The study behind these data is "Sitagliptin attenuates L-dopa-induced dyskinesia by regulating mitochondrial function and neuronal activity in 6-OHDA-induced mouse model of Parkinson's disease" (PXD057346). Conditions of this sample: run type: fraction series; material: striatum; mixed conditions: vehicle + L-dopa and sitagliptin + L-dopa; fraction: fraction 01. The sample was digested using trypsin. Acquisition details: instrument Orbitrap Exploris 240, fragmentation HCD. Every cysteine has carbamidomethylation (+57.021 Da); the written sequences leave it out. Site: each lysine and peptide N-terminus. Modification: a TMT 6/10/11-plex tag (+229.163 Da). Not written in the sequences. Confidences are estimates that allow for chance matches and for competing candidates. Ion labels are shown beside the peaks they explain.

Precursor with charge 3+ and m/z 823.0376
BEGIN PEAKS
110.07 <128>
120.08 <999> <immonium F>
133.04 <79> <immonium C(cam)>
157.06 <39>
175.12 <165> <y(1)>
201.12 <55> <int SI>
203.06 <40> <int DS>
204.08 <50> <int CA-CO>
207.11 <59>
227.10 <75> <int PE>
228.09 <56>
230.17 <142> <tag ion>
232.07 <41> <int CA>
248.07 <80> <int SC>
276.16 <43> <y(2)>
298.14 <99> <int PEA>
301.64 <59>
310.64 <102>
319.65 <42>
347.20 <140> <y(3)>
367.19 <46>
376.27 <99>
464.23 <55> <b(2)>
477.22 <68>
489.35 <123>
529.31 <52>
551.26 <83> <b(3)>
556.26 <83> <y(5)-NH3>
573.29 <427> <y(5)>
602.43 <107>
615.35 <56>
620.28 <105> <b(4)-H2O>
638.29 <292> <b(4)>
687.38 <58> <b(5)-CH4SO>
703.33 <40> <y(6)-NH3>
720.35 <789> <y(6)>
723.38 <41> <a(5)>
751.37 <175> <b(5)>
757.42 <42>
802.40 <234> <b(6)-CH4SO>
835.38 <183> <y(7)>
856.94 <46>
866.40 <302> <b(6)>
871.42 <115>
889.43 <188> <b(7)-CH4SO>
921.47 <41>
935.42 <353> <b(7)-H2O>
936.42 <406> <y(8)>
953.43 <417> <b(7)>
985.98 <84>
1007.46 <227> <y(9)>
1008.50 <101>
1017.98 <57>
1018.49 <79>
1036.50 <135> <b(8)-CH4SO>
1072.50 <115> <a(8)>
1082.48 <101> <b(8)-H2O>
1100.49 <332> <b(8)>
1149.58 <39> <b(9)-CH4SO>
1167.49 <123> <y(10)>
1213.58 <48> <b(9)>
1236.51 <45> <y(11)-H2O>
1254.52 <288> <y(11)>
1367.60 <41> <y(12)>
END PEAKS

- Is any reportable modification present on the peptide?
  Modified: yes (oxidation on M2).

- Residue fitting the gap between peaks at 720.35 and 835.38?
  They sit 115.03 apart, and that matches aspartate (D) (residue mass 115.03).

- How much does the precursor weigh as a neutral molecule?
  The neutral mass is 2466.091 Da, from (m/z − 1.00728) × 3.

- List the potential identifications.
  SM[Oxidation]SSIDSFISCATDFPEATR - confident

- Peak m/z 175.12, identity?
  Peak at m/z 175.12, assigned y(1): the last residue (R), charge 1+.

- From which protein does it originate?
  Potassium voltage-gated channel subfamily B member 1 (Kcnb1, Q03717), residues 584 to 603.

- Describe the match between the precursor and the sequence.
  The deviation from the calculated m/z of 823.0488 is -13.6 ppm.

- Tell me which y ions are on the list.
  y1, y2, y3, y5, y6, y7, y8, y9, y10, y11 and y12.